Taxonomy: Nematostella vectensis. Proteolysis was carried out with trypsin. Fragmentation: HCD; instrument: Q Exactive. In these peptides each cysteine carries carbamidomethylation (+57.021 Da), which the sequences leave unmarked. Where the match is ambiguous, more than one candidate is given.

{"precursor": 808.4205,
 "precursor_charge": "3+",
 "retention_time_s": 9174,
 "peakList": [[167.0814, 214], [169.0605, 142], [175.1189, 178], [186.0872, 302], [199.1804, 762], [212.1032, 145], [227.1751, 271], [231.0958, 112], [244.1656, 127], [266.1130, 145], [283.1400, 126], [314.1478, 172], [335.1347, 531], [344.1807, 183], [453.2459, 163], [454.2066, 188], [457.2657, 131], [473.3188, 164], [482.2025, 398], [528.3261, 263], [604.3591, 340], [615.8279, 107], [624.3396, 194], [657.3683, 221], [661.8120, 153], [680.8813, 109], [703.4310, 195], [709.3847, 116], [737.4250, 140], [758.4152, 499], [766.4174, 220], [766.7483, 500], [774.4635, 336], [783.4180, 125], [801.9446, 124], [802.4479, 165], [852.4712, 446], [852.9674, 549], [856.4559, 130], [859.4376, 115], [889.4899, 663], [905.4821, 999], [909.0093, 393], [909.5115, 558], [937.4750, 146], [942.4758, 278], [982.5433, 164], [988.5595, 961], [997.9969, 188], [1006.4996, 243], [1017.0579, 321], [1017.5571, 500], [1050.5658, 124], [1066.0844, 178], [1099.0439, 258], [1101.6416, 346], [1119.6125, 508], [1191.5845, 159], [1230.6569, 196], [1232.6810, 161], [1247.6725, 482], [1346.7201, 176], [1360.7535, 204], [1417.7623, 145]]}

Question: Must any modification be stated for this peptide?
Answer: No modifications to list.

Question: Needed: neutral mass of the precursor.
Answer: Taking the proton mass 1.00728 off the m/z and then multiplying by 3 gives 2422.240 Da.

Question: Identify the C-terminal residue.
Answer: R, arginine.

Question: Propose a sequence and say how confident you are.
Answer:
1. LIGQQGDFFANMIVDAVMAVKR | firm

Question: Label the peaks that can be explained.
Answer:
y9 988.5595
a2 199.1804
y8 889.4899
y10 1101.6416
y5 604.3591
y7 774.4635
y17²⁺ 942.4758
b2 227.1751
y20²⁺ 1099.0439
b9 1006.4996
y6 703.4310
y18-NH3²⁺ 997.9969
y1 175.1189
y12 1346.7201
int. GQQ 314.1478
y4 473.3188
y11 1232.6810
b11 1191.5845
y13 1417.7623
y15²⁺ 856.4559
y13²⁺ 709.3847
b8 859.4376

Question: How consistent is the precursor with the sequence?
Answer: The m/z should be 808.4240 in theory, so the error is -4.3 ppm.

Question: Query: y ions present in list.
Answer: y1, y4, y5, y6, y7, y8, y9, y10, y11, y12, y13, y15, y17 and y20.

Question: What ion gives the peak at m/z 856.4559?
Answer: The ion y15²⁺ accounts for m/z 856.4559: the last 15 residues (FFANMIVDAVMAVKR), charge 2+.